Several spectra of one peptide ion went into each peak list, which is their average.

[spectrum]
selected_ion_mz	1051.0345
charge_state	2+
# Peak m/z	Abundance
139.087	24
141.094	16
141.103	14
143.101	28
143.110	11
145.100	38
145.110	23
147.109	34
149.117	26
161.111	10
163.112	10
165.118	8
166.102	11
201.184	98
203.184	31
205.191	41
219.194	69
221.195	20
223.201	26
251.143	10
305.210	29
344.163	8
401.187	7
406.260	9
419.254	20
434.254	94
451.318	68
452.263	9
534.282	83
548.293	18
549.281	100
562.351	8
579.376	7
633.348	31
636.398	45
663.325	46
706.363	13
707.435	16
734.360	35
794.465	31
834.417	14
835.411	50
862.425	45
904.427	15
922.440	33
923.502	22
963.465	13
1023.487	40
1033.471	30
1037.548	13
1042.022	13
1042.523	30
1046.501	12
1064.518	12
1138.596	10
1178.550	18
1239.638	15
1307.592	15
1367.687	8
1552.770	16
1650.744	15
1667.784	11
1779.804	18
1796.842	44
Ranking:
- [+304.2054]-EN[+0.9840]NAQTTNESAGQK[+304.2054] (prob. 75%)
- [+304.2054]-ENN[+0.9840]AQTTNESAGQK[+304.2054] (prob. 25%)
Source protein: Osmotically-inducible protein Y (osmY, P0AFH8); Taxon: Escherichia coli
Peak identities (first sequence): intact tag (305.210), a1+ (406.260), b1+ (434.254), y1+ (451.318), b2+ (549.281), y2-NH3+ (562.351), y2+ (579.376), y3+ (636.398), b3+ (663.325), a4+ (706.363), y4+ (707.435), b4+ (734.360), y5+ (794.465), y13++ (834.417), b5+ (862.425), y6+ (923.502), b6+ (963.465), y7+ (1037.548), precursor-H2O++ (1042.022), precursor-NH3++ (1042.523), b7-H2O+ (1046.501), b7+ (1064.518), y8+ (1138.596), b8+ (1178.550), y9+ (1239.638), b9+ (1307.592), y10+ (1367.687), y12+ (1552.770), b13+ (1650.744), y13+ (1667.784)

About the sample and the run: In terms of species, the sample is from Escherichia coli. Fragmentation used: HCD.